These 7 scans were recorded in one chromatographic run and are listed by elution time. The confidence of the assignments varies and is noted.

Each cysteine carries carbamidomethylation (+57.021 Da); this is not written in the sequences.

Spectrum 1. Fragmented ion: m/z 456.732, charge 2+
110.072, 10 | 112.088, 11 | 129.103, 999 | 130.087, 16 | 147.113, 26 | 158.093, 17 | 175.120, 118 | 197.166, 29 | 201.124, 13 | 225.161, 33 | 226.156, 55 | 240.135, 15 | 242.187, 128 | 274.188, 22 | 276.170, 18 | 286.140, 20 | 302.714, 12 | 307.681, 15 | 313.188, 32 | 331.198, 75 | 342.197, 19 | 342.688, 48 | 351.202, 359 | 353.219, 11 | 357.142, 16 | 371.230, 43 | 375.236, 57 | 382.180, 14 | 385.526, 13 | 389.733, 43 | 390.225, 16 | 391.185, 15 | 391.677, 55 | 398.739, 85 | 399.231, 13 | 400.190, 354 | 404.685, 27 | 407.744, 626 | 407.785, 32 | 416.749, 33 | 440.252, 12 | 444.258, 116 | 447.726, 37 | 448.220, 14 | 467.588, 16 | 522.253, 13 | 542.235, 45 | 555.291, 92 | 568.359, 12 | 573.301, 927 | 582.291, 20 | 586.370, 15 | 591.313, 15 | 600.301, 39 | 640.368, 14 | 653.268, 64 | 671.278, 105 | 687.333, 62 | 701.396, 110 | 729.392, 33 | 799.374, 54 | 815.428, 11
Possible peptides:
1. LKES(ph)TVR: secure, 98%
Elemental formula: C35H66N11O15P
Explained intensity: 63%
Neutral mass: 911.449 Da
Stretches of unproven order: none
Fragment assignments:
ion	m/z
y1 +R	175.120
y2 +V	274.188
y3 +T	375.236
y4 +S(ph)	542.235
y5 +E	671.278
y6 +K	799.374
y6 2+	400.190
b2 +LK	242.187
b3 +E	371.230
y1-NH3	158.093
y4-H3PO4	444.258
y5-H3PO4	573.301
y5-H2O	653.268
y6-H3PO4	701.396
y6-H3PO4 2+	351.202
y6-H2O 2+	391.185
y6-NH3 2+	391.677
b2-NH3	225.161
b3-H2O	353.219
b4-H3PO4	440.252
b6-H3PO4	640.368
p-H3PO4 2+	407.744
p-H2O 2+	447.726
p-NH3 2+	448.220
int. TV	201.124
imm R-NH3	112.088

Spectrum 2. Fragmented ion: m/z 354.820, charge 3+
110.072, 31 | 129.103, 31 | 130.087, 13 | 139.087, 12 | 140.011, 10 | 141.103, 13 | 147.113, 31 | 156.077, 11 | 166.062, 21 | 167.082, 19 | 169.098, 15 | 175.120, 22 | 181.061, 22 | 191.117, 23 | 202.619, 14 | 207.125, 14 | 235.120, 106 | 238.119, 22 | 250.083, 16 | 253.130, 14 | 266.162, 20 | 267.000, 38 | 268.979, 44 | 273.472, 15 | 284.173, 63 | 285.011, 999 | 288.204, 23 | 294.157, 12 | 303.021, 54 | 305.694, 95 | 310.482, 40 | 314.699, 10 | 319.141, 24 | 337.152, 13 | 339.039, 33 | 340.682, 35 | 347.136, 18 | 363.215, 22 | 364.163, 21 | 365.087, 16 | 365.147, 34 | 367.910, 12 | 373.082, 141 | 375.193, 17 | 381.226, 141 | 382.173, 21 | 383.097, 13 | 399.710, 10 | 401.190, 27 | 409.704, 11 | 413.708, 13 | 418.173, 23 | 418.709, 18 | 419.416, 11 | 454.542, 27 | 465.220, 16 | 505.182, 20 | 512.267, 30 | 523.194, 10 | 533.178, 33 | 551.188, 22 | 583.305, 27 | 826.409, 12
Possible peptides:
1. QSS(ph)PAMPHK: probable, 95%
Elemental formula: C41H68N13O16PS
Explained intensity: 22%
Neutral mass: 1061.438 Da
Stretches of unproven order: Q1-S3
Fragment assignments:
ion	m/z
y1 +K	147.113
y2 +H	284.173
y3 +P	381.226
y3 2+	191.117
y4 +M	512.267
y5 +A	583.305
y6 2+ +P	340.682
b3 +QSS(ph)	383.097
b5 +PA	551.188
y1-H2O	129.103
y1-NH3	130.087
y2-H2O	266.162
y3-H2O	363.215
y7-H3PO4 2+	375.193
y8-H3PO4 2+	418.709
b3-H2O	365.087
b4-H3PO4	382.173
b5-H2O	533.178
a5	523.194
imm H	110.072

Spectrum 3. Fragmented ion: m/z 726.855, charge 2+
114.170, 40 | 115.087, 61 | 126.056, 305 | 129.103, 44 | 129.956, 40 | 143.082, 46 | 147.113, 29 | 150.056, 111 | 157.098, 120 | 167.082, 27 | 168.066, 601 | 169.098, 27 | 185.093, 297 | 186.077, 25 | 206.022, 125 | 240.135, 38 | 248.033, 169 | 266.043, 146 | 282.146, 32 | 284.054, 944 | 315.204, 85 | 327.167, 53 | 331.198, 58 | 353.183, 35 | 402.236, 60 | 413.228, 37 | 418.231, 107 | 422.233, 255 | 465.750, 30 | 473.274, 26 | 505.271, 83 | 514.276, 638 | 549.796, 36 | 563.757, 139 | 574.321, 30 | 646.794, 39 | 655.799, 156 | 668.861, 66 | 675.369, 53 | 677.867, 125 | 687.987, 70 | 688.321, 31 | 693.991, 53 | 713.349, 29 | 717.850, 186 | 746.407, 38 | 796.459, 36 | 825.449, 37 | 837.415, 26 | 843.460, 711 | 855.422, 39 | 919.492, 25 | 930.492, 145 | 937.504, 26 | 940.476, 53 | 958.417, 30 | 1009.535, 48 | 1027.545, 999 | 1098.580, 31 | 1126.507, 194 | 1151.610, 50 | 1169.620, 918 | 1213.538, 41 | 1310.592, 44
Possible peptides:
1. EAETKS(ph)PLVSPSK: favoured, 75%
2. EAET(ph)KSPLVSPSK: outside chance, 10%
The site of the modification is ambiguous.
Neutral mass: 1451.695 Da
Fragment assignments, taking the likeliest candidate:
ion	m/z
y1 +K	147.113
y3 +PS	331.198
y4 +S	418.231
y1-H2O	129.103
y8-H3PO4	796.459
b9-H3PO4	937.504
p-H3PO4 2+	677.867
p-H2O 2+	717.850

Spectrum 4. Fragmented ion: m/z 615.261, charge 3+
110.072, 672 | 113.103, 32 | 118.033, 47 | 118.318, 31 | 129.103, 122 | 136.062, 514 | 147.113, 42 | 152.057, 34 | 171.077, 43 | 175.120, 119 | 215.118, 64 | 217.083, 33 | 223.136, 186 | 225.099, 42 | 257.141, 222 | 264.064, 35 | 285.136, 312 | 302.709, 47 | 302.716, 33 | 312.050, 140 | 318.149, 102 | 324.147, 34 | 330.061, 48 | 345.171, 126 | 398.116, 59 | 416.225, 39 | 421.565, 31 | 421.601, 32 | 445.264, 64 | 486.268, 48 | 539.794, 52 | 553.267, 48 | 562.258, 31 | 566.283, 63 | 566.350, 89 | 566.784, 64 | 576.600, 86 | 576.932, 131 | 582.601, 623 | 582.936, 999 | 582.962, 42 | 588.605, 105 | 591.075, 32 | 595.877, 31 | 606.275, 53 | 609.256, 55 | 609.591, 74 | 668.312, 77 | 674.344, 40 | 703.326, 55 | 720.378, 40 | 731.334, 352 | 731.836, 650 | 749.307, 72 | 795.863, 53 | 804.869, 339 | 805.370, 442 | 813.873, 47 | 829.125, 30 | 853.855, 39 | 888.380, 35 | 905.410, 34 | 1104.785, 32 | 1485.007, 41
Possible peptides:
1. HFGS(ph)TESITDEDGGRR: secure, 98%
Elemental formula: C71H111N24O32P
Explained intensity: 59%
Neutral mass: 1842.761 Da
Stretches of unproven order: G3-S4, T5-E6, S7-I8, T9-D10, E11-D12, G13-R15
Fragment assignments:
ion	m/z
y1 +R	175.120
y4 +GGR	445.264
y4 2+	223.136
y6 2+ +ED	345.171
y8 +TD	905.410
y10 2+ +SI	553.267
y12 2+ +TE	668.312
y15 2+ +FGS(ph)	853.855
b2 +HF	285.136
y8-NH3	888.380
y14-H3PO4 2+	731.334
y15-H3PO4 2+	804.869
b3-H2O	324.147
a2	257.141
p-H3PO4 3+	582.601
p-H2O 3+	609.256
int. ES	217.083
imm H	110.072
p-H3PO4 3+ isotope	582.936
p-H2O 3+ isotope	609.591
y15-H3PO4 2+ isotope	805.370

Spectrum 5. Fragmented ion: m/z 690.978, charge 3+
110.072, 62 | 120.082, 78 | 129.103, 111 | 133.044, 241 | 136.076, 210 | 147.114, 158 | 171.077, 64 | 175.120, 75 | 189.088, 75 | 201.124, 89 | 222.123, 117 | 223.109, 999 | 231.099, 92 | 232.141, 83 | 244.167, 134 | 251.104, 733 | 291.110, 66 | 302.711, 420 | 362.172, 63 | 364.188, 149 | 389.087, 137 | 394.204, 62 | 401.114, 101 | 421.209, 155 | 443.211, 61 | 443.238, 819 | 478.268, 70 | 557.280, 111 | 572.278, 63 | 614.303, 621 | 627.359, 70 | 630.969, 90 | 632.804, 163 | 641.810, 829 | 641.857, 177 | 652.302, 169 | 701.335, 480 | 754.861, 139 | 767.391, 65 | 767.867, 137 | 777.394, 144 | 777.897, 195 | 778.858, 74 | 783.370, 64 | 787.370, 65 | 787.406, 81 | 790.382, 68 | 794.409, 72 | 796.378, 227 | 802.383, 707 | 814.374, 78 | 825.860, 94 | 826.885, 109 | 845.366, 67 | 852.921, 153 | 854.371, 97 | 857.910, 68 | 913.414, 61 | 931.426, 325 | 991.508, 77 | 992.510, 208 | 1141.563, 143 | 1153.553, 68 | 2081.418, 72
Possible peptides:
1. SYLGPGSTS(ph)PLETSGNPNGR: favoured, 75%
2. SYLGPGS(ph)TSPLETSGNPNGR: outside chance, 15%
3. SYLGPGST(ph)SPLETSGNPNGR: outside chance, 5%
The site of the modification is ambiguous.
Neutral mass: 2069.912 Da
Fragment assignments, taking the likeliest candidate:
ion	m/z
y1 +R	175.120
y2 +G	232.141
y4 +PN	443.238
y4 2+	222.123
y5 +N	557.280
y6 +G	614.303
y7 +S	701.335
y8 +T	802.383
y9 +E	931.426
y11 +PL	1141.563
y16 2+	825.860
y17 2+ +G	854.371
b2 +SY	251.104
b3 +L	364.188
b4 +G	421.209
y9-H2O	913.414
y17-H2O 2+	845.366
a2	223.109
int. ST-H2O	171.077
int. ST	189.088
int. ET	231.099
imm Y	136.076

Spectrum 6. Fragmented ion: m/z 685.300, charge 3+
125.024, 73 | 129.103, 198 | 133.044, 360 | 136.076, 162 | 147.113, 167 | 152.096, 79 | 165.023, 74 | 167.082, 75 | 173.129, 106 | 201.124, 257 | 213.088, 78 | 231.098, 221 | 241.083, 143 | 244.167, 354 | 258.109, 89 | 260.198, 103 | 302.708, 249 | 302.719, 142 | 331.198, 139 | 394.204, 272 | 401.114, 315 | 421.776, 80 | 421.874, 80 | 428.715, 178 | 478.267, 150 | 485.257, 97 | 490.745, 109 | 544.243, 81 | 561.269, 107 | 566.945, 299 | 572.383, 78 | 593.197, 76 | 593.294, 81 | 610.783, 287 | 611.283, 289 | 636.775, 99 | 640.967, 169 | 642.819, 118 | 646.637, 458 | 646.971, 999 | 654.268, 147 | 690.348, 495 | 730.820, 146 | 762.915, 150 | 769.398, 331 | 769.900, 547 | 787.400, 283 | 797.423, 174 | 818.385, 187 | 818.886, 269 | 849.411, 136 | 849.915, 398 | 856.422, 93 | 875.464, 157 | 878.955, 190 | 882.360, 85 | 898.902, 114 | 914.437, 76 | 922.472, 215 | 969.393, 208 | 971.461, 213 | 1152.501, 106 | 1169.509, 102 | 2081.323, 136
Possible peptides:
1. EECPRPMSIS(ph)PPDFSPK: secure, 98%
Elemental formula: C85H133N22O31PS2
Explained intensity: 39%
Neutral mass: 2052.878 Da
Stretches of unproven order: E1-C3, P4-S10
Fragment assignments:
ion	m/z
y1 +K	147.113
y2 +P	244.167
y3 +S	331.198
y4 +F	478.267
y5 +D	593.294
y6 +P	690.348
y7 +P	787.400
y7 2+	394.204
y14 2+	818.385
y1-H2O	129.103
y8-H3PO4	856.422
y8-H3PO4 2+	428.715
y9-H3PO4 2+	485.257
y12-H3PO4 2+	642.819
y15-H3PO4 2+	849.411
b2-H2O	241.083
b3-H2O	401.114
b5-H2O	654.268
b7-H2O	882.360
b8-H2O	969.393
b10-H3PO4	1169.509
a2	231.098
int. PPDFS	544.243
imm C(cam)	133.044
y14 2+ isotope	818.886

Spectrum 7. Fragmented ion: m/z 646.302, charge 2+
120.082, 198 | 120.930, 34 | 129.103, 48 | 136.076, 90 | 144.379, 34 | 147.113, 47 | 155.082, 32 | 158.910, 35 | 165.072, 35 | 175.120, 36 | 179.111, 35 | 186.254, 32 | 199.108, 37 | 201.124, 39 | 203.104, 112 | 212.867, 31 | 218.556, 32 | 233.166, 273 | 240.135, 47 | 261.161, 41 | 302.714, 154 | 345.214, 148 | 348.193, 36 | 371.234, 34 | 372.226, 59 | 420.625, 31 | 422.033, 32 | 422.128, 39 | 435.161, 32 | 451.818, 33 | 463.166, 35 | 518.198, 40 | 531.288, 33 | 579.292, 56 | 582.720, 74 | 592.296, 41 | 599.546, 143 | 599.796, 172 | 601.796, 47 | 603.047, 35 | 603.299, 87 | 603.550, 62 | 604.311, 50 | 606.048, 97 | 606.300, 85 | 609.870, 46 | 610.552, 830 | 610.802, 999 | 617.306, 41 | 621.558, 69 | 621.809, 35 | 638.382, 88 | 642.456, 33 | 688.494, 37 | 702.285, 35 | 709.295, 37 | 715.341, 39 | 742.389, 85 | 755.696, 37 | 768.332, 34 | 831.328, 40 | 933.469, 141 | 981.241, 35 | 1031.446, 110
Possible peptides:
1. FLSLEYS(ph)PAGK: secure, 99%
Elemental formula: C57H87N12O20P
Explained intensity: 20%
Neutral mass: 1290.589 Da
Stretches of unproven order: F1-L2, Y6-S7, P8-G10
Fragment assignments:
ion	m/z
y1 +K	147.113
y4 +PAG	372.226
y6 +YS(ph)	702.285
y7 +E	831.328
y9 +SL	1031.446
b2 +FL	261.161
b3 +S	348.193
y1-H2O	129.103
y6-H3PO4	604.311
y9-H3PO4	933.469
a2	233.166
imm F	120.082
imm Y	136.076

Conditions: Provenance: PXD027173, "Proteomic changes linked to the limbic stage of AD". The sample was obtained from Homo sapiens. Cryostat sections lysed in SDS/DTT, alkylated, ethanol precipitated; lysines chemically acetylated with NAS-d3 for global/acetylome, or Fe(III)-IMAC phosphopeptide enrichment; tryptic digestion; nanoLC C18 on Q Exactive HF-X, top20 or top15 DDA. The sample: material: brain tissue, perirhinal cortex; clinical group: Alzheimer's disease (Braak stage III-IV); extract: Fe(III)-IMAC phosphopeptide enrichment. Digestion enzyme: trypsin. How were the ions fragmented? By HCD.